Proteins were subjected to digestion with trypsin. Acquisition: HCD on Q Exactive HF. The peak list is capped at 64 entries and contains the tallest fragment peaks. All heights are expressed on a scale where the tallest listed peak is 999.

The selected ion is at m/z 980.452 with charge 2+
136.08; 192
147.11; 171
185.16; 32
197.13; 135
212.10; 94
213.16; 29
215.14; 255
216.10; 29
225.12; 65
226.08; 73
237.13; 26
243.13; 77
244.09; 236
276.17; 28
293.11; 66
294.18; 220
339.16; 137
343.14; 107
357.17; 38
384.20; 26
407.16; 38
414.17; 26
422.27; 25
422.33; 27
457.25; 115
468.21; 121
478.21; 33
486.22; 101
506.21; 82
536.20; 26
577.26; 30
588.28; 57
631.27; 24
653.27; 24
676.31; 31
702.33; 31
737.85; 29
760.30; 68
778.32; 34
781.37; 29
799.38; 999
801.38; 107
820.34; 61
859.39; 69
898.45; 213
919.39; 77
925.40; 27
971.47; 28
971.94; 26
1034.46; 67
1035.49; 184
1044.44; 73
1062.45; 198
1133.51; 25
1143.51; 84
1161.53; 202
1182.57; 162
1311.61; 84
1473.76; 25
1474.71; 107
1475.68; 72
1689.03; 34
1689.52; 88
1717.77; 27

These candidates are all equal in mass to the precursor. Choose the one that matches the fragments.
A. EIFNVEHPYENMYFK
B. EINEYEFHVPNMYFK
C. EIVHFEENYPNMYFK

Pick B, EINEYEFHVPNMYFK. Ion types: b and y; matched: 8 for A, 21 for B and 10 for C.

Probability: 99%
Identified fragments: 147.11 is y1; 294.18 is y2; 457.25 is y3; 588.28 is y4; 702.33 is y5; 799.38 is y6; 898.45 is y7; 1035.49 is y8; 1182.57 is y9; 1311.61 is y10; 1474.71 is y11; 737.85 is y11++; 1717.77 is y13; 859.39 is y13++; 243.13 is b2; 357.17 is b3; 486.22 is b4; 778.32 is b6; 925.40 is b7; 1062.45 is b8; 1161.53 is b9; 276.17 is y2-H2O; 225.12 is b2-H2O; 339.16 is b3-H2O; 468.21 is b4-H2O; 631.27 is b5-H2O; 760.30 is b6-H2O; 1044.44 is b8-H2O; 1143.51 is b9-H2O; 215.14 is a2; 971.94 is precursor-NH3++; 197.13 is VP internal; 212.10 is PN internal; 216.10 is NE-CO internal; 226.08 is NE-H2O internal; 237.13 is HV internal; 244.09 is NE internal; 293.11 is EY internal; 343.14 is PNM internal; 384.20 is FHV internal; 407.16 is NEY internal; 414.17 is EFH internal; 536.20 is NEYE internal; 653.27 is PNMYF internal; 136.08 is Imm-Y